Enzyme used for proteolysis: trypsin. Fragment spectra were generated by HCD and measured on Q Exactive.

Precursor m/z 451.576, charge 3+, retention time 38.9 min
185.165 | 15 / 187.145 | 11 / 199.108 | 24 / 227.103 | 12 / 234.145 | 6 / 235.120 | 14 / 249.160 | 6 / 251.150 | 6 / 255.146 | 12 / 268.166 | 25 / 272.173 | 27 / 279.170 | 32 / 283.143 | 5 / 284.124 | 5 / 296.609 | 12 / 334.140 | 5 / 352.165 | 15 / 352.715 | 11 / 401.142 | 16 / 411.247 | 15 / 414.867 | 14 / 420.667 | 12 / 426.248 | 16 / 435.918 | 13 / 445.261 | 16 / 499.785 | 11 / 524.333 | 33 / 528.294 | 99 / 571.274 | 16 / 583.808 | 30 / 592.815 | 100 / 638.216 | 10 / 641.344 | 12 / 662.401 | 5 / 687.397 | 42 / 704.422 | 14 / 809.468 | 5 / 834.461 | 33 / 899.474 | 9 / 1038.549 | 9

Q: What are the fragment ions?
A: 272.173 [y2 +PR], 704.422 [y5 +YLR], 352.715 [y5++], 426.248 [y6++ +F], 499.785 [y7++ +F], 528.294 [y8++ +G], 592.815 [y9++ +E], 641.344 [y10++ +P], 255.146 [y2-NH3], 411.247 [y3-NH3], 524.333 [y4-NH3], 687.397 [y5-NH3], 834.461 [y6-NH3], 1038.549 [y8-NH3], 583.808 [y9-H2O++], 199.108 [int(PE-CO)], 227.103 [int(PE)], 284.124 [int(PEG)], 334.140 [int(EGF)], 352.165 [int(GFF)]

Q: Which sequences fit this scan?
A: APEGFFYLRPR - 99%

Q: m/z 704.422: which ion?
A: It is y5 at m/z 704.422: the last 5 residues (YLRPR), charge 1+.

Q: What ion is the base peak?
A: What appears at m/z 592.815 is y9++, namely the last 9 residues (EGFFYLRPR), charge 2+.

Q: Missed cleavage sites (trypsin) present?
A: Missed cleavages: none.